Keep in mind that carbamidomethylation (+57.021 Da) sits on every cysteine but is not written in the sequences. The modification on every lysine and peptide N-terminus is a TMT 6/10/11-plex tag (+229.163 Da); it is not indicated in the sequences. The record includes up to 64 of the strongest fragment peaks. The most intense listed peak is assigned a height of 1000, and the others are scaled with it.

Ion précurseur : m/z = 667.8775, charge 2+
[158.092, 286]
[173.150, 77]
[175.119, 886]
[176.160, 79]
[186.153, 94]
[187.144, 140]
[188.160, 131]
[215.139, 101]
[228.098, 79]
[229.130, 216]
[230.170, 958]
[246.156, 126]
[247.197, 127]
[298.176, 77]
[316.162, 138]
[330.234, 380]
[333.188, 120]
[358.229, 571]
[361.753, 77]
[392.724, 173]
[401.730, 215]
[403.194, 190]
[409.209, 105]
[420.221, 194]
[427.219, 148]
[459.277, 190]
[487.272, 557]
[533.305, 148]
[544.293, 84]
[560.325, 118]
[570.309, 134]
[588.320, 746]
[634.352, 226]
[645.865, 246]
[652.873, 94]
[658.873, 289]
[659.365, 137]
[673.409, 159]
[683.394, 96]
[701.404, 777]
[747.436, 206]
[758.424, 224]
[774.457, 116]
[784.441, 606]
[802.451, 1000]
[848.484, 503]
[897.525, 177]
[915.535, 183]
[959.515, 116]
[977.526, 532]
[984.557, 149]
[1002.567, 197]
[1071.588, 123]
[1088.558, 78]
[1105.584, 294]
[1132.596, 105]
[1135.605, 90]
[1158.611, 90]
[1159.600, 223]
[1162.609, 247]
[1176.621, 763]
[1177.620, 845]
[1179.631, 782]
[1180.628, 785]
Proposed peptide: QETLTISSAR
Confidence in the match: 99%
Runners-up: -
Elemental formula: C53[13C]4H100N15[15N]O20 | Theoretical neutral mass: 1333.7404 Da | Explained intensity: 65% | Bonds covered: 9 of 9 | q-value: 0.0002 | Organism: Rattus norvegicus | Observed mass: 1333.740 Da | Order not fixed by the main ion series: none
Peak annotations:
[158.092, 286] y1-NH3+
[173.150, 77] unassigned
[175.119, 886] y1+
[176.160, 79] unassigned
[186.153, 94] unassigned
[187.144, 140] int TL-CO
[188.160, 131] unassigned
[215.139, 101] int TL
[228.098, 79] unassigned
[229.130, 216] y2-NH3+
[230.170, 958] intact tag
[246.156, 126] y2+
[247.197, 127] unassigned
[298.176, 77] unassigned
[316.162, 138] y3-NH3+
[330.234, 380] a1+
[333.188, 120] y3+
[358.229, 571] b1+
[361.753, 77] unassigned
[392.724, 173] unassigned
[401.730, 215] unassigned
[403.194, 190] y4-NH3+
[409.209, 105] unassigned
[420.221, 194] y4+
[427.219, 148] unassigned
[459.277, 190] a2+
[487.272, 557] b2+
[533.305, 148] y5+
[544.293, 84] unassigned
[560.325, 118] a3+
[570.309, 134] b3-H2O+
[588.320, 746] b3+
[634.352, 226] y6+
[645.865, 246] unassigned
[652.873, 94] unassigned
[658.873, 289] precursor-H2O++
[659.365, 137] precursor-NH3++
[673.409, 159] a4+
[683.394, 96] b4-H2O+
[701.404, 777] b4+
[747.436, 206] y7+
[758.424, 224] unassigned
[774.457, 116] a5+
[784.441, 606] b5-H2O+
[802.451, 1000] b5+
[848.484, 503] y8+
[897.525, 177] b6-H2O+
[915.535, 183] b6+
[959.515, 116] y9-H2O+
[977.526, 532] y9+
[984.557, 149] b7-H2O+
[1002.567, 197] b7+
[1071.588, 123] b8-H2O+
[1088.558, 78] unassigned
[1105.584, 294] unassigned
[1132.596, 105] unassigned
[1135.605, 90] unassigned
[1158.611, 90] unassigned
[1159.600, 223] unassigned
[1162.609, 247] unassigned
[1176.621, 763] unassigned
[1177.620, 845] unassigned
[1179.631, 782] unassigned
[1180.628, 785] unassigned

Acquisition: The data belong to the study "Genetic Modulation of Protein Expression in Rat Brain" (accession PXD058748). Taxon: Rattus norvegicus. Experimental condition: material: whole brain. enzyme=trypsin. MS2 spectra: HCD, acquired on Orbitrap Fusion.